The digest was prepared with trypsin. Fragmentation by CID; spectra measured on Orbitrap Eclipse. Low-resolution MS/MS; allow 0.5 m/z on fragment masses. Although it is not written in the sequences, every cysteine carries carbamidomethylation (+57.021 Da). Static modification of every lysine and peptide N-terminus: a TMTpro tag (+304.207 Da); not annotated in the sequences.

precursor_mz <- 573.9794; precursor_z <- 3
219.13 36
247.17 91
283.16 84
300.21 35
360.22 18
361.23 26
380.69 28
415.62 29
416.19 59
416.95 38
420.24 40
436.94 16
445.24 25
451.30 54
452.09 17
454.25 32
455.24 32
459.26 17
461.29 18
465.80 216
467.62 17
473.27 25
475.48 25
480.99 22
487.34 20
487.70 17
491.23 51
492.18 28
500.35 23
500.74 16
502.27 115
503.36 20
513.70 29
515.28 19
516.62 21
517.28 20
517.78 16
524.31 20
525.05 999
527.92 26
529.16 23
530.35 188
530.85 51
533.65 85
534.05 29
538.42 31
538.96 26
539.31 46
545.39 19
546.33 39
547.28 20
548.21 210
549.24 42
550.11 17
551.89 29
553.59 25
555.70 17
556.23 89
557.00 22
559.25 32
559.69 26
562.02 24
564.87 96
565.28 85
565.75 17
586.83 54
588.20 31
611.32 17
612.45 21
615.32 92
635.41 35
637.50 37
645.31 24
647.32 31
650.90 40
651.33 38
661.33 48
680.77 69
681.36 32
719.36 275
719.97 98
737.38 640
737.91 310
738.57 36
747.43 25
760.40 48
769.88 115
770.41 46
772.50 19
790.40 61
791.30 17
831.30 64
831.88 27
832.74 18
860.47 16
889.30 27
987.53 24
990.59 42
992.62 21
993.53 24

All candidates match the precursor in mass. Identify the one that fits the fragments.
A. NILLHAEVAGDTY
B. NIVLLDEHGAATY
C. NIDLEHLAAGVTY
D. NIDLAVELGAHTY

The answer is NIDLAVELGAHTY, option D. The number of matched b and y ions is 8 for A, 5 for B, 11 for C and 15 for D.

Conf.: almost certain, 99%
Ion assignments: 283.16 y2, 420.24 y3, 491.23 y4, 548.21 y5, 661.33 y6, 790.40 y7, 445.24 y8(2+), 647.32 b3, 760.40 b4, 465.80 b6(2+), 530.35 b7(2+), 615.32 b9(2+), 719.36 b11(2+), 769.88 b12(2+), 473.27 y4-H2O, 549.24 y5+i, 791.30 y7+i